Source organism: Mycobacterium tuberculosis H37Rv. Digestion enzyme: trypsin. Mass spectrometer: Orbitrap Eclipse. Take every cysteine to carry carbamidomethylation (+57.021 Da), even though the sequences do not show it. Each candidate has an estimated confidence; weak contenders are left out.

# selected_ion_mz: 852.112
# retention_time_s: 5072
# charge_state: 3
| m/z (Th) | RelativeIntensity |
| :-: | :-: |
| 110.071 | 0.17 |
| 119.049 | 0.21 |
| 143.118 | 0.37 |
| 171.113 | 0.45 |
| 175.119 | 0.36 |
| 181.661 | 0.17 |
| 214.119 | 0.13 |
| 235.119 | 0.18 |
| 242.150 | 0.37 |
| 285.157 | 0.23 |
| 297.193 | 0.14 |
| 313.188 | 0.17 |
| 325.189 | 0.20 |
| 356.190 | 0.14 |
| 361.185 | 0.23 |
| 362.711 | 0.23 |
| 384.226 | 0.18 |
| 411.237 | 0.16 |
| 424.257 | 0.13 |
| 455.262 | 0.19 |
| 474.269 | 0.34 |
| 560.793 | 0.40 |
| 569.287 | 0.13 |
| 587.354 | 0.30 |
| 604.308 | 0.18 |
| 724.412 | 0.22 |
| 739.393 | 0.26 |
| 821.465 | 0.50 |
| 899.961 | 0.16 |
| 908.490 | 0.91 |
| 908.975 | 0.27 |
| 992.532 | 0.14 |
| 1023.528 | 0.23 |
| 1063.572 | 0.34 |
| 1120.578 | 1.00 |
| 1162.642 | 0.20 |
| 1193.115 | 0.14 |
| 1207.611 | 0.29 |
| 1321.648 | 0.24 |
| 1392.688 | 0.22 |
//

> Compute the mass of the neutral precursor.
Neutral mass: 2553.314 Da; formula: (m/z − 1.00728) × 3.

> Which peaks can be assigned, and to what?
110.071 = imm(H); 143.118 = a2; 171.113 = b2; 175.119 = y1; 214.119 = internal-AAA; 235.119 = internal-HP; 242.150 = b3; 285.157 = internal-VAN; 313.188 = b4; 325.189 = internal-PGGL; 361.185 = y3; 362.711 = y6++; 384.226 = b5; 411.237 = y7++; 424.257 = internal-PGGLV; 455.262 = b6; 474.269 = y4; 560.793 = y10++; 587.354 = y5; 604.308 = y11++; 724.412 = y6; 739.393 = b8; 821.465 = y7; 899.961 = y18-NH3++; 908.490 = y8; 1023.528 = y9; 1063.572 = b12; 1120.578 = y10; 1162.642 = b13; 1207.611 = y11; 1321.648 = y12; 1392.688 = y13

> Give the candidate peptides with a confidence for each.
VAAAAAFHPGGLVANSPDSPHLLADR (confidence 99%)